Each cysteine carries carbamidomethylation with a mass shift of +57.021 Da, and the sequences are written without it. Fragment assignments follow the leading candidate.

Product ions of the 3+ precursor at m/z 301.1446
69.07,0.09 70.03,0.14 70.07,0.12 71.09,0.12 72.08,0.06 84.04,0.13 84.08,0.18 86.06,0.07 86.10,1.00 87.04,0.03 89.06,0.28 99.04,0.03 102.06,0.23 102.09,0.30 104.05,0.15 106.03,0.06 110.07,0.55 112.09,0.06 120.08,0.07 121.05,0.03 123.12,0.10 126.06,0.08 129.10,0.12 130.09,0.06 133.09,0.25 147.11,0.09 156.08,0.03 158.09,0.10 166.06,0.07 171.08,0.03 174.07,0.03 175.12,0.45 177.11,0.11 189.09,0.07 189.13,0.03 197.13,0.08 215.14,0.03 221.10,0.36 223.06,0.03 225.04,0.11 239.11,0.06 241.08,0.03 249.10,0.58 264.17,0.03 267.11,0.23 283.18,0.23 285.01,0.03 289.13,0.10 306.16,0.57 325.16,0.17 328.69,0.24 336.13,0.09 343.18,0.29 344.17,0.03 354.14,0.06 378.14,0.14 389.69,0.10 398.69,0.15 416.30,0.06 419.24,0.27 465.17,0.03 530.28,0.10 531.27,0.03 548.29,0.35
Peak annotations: 175.12 = y1 +R; 306.16 = y2 +M; 419.24 = y3 +I; 548.29 = y4 +E; 343.18 = y5 2+ +H; 354.14 = b3 +SEH; 158.09 = y1-NH3; 289.13 = y2-NH3; 530.28 = y4-H2O; 398.69 = y6-H2O 2+; 336.13 = b3-H2O; 465.17 = b4-H2O; 189.09 = a2; 239.11 = internal EH-CO; 249.10 = internal EH-H2O; 267.11 = internal EH; 84.04 = Imm-E-H2O; 86.10 = Imm-L/I; 102.06 = Imm-E; 104.05 = Imm-M; 110.07 = Imm-H; 112.09 = Imm-R-NH3
Top hit: SEHEIMR, secure
Formula: C36H60N12O13S | Mass error: -0.4 ppm | Intensity explained: 57% | Bond coverage: 5 of 6 | Residues the ladder does not order: S1-E2

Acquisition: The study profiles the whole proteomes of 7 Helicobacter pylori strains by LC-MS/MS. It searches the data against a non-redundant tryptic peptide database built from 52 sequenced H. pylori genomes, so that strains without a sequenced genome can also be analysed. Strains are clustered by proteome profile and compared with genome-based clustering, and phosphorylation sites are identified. Experimental condition: organism: Helicobacter pylori. The digesting enzyme was trypsin.